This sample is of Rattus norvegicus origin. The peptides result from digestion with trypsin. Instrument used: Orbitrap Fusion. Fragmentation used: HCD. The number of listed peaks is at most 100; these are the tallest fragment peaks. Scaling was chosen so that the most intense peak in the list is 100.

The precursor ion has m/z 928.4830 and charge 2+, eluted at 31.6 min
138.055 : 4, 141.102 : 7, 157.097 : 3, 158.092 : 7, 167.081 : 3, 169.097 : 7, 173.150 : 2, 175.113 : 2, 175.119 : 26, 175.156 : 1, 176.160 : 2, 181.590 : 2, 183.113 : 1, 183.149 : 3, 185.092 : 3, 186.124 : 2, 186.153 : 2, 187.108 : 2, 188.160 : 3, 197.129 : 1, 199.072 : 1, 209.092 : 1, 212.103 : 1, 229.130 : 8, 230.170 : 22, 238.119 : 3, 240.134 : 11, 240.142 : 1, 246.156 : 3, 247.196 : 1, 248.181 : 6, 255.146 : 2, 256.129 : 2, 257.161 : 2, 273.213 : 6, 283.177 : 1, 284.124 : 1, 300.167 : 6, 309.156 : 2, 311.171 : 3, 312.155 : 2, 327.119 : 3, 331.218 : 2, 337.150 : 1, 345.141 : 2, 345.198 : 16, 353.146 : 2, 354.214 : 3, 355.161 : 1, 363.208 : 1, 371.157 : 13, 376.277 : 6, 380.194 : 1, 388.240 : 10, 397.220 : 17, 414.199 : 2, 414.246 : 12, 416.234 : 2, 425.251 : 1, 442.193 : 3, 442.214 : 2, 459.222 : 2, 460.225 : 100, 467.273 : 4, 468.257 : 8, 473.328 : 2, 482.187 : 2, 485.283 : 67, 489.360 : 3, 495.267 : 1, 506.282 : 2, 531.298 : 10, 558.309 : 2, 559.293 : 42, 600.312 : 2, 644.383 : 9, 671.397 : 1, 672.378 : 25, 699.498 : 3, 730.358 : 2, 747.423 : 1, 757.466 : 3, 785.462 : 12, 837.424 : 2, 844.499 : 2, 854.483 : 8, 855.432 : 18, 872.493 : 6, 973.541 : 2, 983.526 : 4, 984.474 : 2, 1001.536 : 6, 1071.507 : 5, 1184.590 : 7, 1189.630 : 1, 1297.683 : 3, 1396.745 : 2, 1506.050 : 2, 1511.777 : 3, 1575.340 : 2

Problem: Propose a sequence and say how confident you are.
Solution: [TMT6plex]-DDVILSEPSADAPAAR - firm, 99%

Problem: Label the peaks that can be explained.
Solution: b2 = 460.225 | y5 = 485.283 | b3 = 559.293 | y1 = 175.119 | b4 = 672.378 | cleaved tag = 230.170 | y9 = 855.432 | y4-NH3 = 397.220 | b1 = 345.198 | PSAD internal = 371.157 | b5 = 785.462 | y4 = 414.246 | APA internal = 240.134 | a3 = 531.298 | a4 = 644.383 | b6-H2O = 854.483 | y5-NH3 = 468.257 | y2-NH3 = 229.130 | AP internal = 169.097 | AP-CO internal = 141.102 | y12 = 1184.590 | y1-NH3 = 158.092 | b7 = 1001.536 | b6 = 872.493 | y3-NH3 = 300.167 | y11 = 1071.507 | b7-H2O = 983.526 | PS internal = 185.092 | y15 = 1511.777 | y13 = 1297.683 | y2 = 246.156 | PSA-H2O internal = 238.119 | APAA internal = 311.171 | PSADA internal = 442.193 | a5 = 757.466 | PS-H2O internal = 167.081 | PS-CO internal = 157.097 | PSA internal = 256.129 | y6 = 600.312 | a7 = 973.541 | y10 = 984.474 | y9-H2O = 837.424 | y14 = 1396.745 | b2-H2O = 442.214 | a6 = 844.499 | SADA internal = 345.141 | DAP internal = 284.124 | ADAP internal = 355.161

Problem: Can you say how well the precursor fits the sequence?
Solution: Calculated m/z: 928.4836; error: -0.6 ppm.

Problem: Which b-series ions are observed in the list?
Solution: b1, b2, b3, b4, b5, b6 and b7.